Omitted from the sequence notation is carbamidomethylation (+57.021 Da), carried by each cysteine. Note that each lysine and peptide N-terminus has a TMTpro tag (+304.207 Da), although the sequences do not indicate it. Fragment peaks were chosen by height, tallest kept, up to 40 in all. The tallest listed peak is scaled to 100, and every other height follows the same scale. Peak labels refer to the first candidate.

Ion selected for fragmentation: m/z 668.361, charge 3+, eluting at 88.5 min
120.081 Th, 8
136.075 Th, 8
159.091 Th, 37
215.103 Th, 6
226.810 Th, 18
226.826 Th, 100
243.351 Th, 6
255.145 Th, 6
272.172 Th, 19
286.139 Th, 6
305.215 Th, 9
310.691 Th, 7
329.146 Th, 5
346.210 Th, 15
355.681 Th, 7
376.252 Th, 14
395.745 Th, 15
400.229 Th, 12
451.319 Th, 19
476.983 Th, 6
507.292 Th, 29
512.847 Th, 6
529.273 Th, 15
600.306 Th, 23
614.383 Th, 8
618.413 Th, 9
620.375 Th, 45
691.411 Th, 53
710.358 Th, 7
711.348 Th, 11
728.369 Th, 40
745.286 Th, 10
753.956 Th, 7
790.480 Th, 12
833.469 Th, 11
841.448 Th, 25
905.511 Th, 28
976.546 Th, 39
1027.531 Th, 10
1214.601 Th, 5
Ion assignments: 272.172 = y2, 400.229 = y3, 529.273 = y4, 600.306 = y5, 728.369 = y6, 841.448 = y7, 1027.531 = y8, 376.252 = b1, 507.292 = b2, 620.375 = b3, 691.411 = b4, 790.480 = b5, 905.511 = b6, 976.546 = b7, 255.145 = y2-NH3, 710.358 = y6-H2O, 711.348 = y6-NH3, 355.681 = y6-H2O++, 215.103 = int(VD), 286.139 = int(AVD), 329.146 = int(QAE), 159.091 = Imm-W, 305.215 = intact tag
Hits: {"AMIAVDAWLQAEQPR": 0.99}
PTMs: only the fixed ones | Share of listed intensity explained: 64% | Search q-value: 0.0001 | Measured neutral mass: 2002.061 Da | Order not fixed by the main ion series: P14-R15

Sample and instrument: Proteolytic enzyme: trypsin. What were the spectra measured on? Orbitrap Fusion Lumos.